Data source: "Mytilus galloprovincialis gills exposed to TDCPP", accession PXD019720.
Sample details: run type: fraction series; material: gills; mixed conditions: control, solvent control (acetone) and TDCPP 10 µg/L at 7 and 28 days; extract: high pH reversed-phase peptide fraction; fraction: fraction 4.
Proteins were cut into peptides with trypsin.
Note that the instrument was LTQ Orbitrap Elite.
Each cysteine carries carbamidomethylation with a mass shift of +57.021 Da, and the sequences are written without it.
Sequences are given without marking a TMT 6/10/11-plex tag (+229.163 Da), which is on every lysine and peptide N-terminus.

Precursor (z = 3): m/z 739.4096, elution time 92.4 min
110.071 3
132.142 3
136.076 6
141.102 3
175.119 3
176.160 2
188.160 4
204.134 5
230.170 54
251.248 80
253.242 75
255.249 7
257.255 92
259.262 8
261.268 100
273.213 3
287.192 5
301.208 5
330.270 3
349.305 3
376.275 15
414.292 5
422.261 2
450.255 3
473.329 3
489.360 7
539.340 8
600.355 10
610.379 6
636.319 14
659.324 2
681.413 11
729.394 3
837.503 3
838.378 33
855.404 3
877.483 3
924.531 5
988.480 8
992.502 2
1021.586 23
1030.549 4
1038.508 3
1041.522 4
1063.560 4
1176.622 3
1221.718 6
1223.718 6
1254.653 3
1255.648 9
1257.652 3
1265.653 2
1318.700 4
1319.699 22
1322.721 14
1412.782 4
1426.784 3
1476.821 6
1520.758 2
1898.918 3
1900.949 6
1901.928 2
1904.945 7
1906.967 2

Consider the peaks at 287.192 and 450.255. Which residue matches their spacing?
The step is 163.063; tyrosine (Y) has residue mass 163.063 and matches it.

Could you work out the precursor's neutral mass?
Neutral mass = 3 × (m/z − 1.00728) = 2215.207 Da.

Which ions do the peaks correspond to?
376.275 = y1 +K, 539.340 = y2 +Y, 610.379 = y3 +A, 681.413 = y4 +A, 837.503 = y6 +GV, 924.531 = y7 +S, 1021.586 = y8 +P, 287.192 = b1 +G, 450.255 = b2 +Y, 636.319 = b4 +AD, 838.378 = b6 +SD, 422.261 = a2, 136.076 = imm. Y, 230.170 = tag ion

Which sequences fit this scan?
GYADSDKPSGVAAYK
Probability: 0.99

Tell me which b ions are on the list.
b1, b2, b4 and b6.

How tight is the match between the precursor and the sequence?
By calculation the m/z is 739.4104, which means an error of -1.1 ppm.

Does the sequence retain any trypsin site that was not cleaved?
The peptide contains none.

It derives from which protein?
AB hydrolase-1 domain-containing protein (MGAL_10B091871, A0A8B6HJC0), residues 119 to 133.